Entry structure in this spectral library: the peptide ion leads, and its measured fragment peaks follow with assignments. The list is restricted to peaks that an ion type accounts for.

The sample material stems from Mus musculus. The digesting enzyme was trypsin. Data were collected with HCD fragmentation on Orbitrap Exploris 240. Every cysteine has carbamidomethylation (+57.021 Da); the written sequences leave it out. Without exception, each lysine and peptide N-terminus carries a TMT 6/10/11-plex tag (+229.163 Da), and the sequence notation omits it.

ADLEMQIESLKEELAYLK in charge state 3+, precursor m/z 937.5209
230.167 100 intact tag
301.203 11 b1
376.271 38 y1
416.228 54 b2
489.353 16 y2
529.311 20 b3
652.413 36 y3
658.351 63 b4
723.449 33 y4
726.441 11 y8++
789.388 14 b5
917.446 30 b6
965.569 18 y6
988.011 22 b13++
1030.537 15 b7
1080.067 14 b15++
1080.573 28 b15++ isotope
1159.568 17 b8
Match probability: 0.99

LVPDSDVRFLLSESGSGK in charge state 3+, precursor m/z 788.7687
120.079 36 imm. F
197.125 5 int(VP)
230.166 100 intact tag
315.254 19 a1
343.249 34 b1
376.269 35 y1
414.321 7 a2
433.290 12 y2
442.316 39 b2
577.341 7 y4
654.393 9 b4
664.373 10 y5
696.876 5 y11-NH3++
754.921 63 y12++
855.952 19 y14++
856.447 31 b6
880.442 16 y7
961.987 12 y16++
993.527 11 y8
1011.523 7 y17++
1094.584 5 b8-NH3
Match probability: 0.98

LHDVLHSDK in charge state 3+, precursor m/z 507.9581
110.070 100 imm. H
223.152 3 int(LH-CO)
225.095 4 int(HS)
230.167 28 intact tag
240.657 16 b2++
251.146 5 int(LH)
253.089 6 int(HD)
298.169 44 b3++
315.255 5 a1
343.249 12 b1
347.703 7 b4++
349.190 7 y4-H2O++
352.156 3 int(HDV)
358.195 15 y4++
376.270 36 y1
405.732 1 y5-H2O++
452.311 2 a2
465.238 2 int(HDVL)
480.306 10 b2
491.295 16 y2
560.315 4 y3-H2O
577.323 3 b3-H2O
578.326 69 y3
590.310 1 y8++
595.331 87 b3
666.403 6 a4
694.397 36 b4
697.371 4 y4-H2O
715.382 22 y4
779.486 6 a5
807.479 20 b5
828.464 4 y5
927.533 1 y6
1042.559 1 y7
Match probability: 0.99

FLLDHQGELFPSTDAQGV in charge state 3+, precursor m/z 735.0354
110.070 16 imm. H
118.084 7 y1
120.079 14 imm. F
175.105 4 y2
185.089 6 int(PS)
187.068 7 int(GE)
230.167 11 intact tag
285.151 11 y3-H2O
286.135 6 y3-NH3
315.125 6 int(QGE)
401.162 6 int(PSTD)
428.244 8 b5++
490.316 5 b2
492.271 27 b6++
520.783 30 b7++
576.298 5 b8-H2O++
585.302 100 b8++
603.397 5 b3
641.842 36 b9++
718.421 47 b4
855.477 21 b5
1169.595 9 b8
Match probability: 0.99